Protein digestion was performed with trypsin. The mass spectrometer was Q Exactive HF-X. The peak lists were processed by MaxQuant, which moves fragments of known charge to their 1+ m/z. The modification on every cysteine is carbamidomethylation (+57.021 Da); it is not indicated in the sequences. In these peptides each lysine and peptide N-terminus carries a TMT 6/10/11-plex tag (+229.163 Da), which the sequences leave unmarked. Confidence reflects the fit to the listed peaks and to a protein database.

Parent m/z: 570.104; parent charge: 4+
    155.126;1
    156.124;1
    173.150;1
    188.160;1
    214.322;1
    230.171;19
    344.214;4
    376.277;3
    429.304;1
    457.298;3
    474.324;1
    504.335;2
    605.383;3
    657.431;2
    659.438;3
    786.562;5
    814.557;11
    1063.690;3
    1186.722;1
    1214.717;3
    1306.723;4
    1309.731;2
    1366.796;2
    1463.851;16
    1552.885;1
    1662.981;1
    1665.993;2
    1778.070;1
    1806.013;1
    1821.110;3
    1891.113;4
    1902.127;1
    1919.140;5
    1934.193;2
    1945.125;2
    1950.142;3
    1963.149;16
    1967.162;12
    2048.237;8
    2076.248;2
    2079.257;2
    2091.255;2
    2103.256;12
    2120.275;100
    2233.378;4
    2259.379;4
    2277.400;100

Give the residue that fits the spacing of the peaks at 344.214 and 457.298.
A gap of 113.084 fits leucine or isoleucine (L/I), residue mass 113.084.

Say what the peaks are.
  376.28 y1 +K
  504.34 y2 +Q
  605.38 y3 +T
  1063.69 y5 +TK
  1366.80 y8 +SSE
  1463.85 y9 +P
  1821.11 y10 +K
  1934.19 y11 +L
  344.21 b1 +N
  457.30 b2 +L
  814.56 b3 +K
  1214.72 b7
  1902.13 b11
  429.30 a2
  786.56 a3
  1186.72 a7
  2277.40 p
  230.17 whole tag

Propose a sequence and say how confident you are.
NLKPSSETKTQK - 0.99

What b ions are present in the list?
b1, b2, b3, b7 and b11.